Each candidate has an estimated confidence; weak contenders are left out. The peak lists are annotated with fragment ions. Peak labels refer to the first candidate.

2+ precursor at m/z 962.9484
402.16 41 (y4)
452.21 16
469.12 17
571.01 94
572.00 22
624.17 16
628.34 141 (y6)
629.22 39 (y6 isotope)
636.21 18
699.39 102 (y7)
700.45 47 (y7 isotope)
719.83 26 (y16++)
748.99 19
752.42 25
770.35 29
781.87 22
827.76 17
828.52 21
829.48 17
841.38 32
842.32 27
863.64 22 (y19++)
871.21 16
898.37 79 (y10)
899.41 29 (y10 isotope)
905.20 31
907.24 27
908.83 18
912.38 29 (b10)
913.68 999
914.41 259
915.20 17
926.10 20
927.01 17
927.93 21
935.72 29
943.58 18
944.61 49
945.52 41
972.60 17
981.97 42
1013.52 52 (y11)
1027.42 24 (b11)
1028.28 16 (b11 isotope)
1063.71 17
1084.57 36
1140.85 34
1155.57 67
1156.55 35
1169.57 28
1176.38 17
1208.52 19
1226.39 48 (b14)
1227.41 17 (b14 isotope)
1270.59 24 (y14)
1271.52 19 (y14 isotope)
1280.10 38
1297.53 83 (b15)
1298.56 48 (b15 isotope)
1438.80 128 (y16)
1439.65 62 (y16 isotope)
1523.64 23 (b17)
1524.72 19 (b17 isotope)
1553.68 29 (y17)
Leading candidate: AQTADPADAADGAAAPEPASK (confidence 99%)
Modifications: none; Elemental formula: C79H125N23O33; Theoretical neutral mass: 1923.8810 Da; Mass error: +0.6 ppm; Matched intensity: 33%; Bond coverage: 9 of 20; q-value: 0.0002; Neutral mass: 1923.882 Da; Order not shown by the fragments: A1-Q2, T3-A4, P6-A7, D8-A10, G12-A14, P16-E17, P18-K21

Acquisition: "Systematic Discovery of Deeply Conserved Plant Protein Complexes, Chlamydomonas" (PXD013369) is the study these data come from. Biological source: Chlamydomonas reinhardtii. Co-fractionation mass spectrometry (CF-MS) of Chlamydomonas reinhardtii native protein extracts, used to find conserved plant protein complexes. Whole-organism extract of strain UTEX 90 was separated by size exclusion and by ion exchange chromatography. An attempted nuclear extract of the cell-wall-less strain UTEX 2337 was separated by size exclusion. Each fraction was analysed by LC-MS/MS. Conditions of this sample: run type: fraction series; strain: UTEX 2337 (cell wall-less); material: whole cells; extract: nuclear extract (CelLytic PN kit); method: size exclusion fractionation (BioSep-SEC-s4000), Orbitrap Fusion; fraction: 14. Digestion was done with trypsin. MS2 resolution: low (0.5 m/z tolerance).